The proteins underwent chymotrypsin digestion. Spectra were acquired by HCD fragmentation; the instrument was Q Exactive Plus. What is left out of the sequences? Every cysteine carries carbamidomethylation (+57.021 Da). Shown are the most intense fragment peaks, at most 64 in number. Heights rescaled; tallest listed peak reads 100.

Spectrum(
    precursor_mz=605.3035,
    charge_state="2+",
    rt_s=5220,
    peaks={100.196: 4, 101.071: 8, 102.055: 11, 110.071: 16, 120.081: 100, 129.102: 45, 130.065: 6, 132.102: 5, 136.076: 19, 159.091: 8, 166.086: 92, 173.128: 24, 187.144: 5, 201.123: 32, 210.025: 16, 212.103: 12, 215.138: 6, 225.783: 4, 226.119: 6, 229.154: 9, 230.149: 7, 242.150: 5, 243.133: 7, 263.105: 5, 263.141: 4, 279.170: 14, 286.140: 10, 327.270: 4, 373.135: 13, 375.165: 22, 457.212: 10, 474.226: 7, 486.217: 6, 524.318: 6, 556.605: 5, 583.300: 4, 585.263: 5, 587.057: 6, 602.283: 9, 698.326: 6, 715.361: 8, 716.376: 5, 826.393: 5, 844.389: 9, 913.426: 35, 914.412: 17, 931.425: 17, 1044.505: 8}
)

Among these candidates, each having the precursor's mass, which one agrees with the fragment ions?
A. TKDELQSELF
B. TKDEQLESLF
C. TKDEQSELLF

Answer: B

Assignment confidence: very strong, 98%
Fragment assignments: 166.086 y1 | 279.170 y2 | 230.149 b2 | 474.226 b4 | 602.283 b5 | 715.361 b6 | 844.389 b7 | 931.425 b8 | 1044.505 b9 | 698.326 b6-NH3 | 826.393 b7-H2O | 913.426 b8-H2O | 914.412 b8-NH3 | 457.212 b8-H2O^2 | 173.128 internal SL-CO | 201.123 internal SL | 215.138 internal LE-CO | 242.150 internal QL | 243.133 internal LE | 373.135 internal DEQ | 486.217 internal DEQL | 101.071 imm Q | 102.055 imm E | 120.081 imm F